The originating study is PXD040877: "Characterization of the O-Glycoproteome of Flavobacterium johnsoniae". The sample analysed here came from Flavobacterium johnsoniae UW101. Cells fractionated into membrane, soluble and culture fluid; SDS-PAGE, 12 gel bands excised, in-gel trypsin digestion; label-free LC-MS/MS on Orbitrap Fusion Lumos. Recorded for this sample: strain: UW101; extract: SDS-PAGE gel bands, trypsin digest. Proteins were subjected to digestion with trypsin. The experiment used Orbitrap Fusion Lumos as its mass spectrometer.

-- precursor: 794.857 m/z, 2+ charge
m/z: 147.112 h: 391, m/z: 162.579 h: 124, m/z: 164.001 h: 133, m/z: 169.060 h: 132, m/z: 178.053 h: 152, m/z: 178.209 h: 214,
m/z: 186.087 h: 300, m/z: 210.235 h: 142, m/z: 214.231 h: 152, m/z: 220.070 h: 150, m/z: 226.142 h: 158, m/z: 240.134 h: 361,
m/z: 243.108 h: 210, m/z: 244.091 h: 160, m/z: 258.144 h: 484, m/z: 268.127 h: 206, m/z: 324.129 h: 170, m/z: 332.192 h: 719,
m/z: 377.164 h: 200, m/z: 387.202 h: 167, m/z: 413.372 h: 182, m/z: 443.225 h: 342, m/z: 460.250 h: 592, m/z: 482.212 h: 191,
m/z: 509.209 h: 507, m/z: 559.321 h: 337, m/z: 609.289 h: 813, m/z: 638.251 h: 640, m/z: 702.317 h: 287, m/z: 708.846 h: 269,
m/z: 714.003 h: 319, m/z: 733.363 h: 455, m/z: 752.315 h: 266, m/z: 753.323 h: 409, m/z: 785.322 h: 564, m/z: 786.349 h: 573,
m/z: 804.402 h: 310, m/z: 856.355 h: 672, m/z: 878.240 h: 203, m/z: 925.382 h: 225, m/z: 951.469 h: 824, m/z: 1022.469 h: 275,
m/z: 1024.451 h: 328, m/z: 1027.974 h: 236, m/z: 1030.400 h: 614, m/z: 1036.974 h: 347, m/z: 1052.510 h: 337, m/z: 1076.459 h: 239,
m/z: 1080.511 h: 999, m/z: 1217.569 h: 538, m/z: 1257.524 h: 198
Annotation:
mz,ion
147.112,y1
169.060,b2-NH3
186.087,b2
243.108,b3
258.144,y2-NH3
324.129,int. GEH
332.192,y3
443.225,y4-NH3
460.250,y4
509.209,b5
559.321,y5
609.289,y10^2
638.251,b6
702.317,y12^2
733.363,y6
785.322,b7
786.349,precursor-NH3^2
804.402,y7
856.355,b8
951.469,y8
1030.400,b9
1080.511,y9
1217.569,y10
1257.524,b11
Possible peptides:
1. ANGEHEFAC[+71.0371]VQGQK: 0.90
Mods: propionamide on C9
Calculated mass: 1587.7100 Da
Bond coverage: 11 of 13
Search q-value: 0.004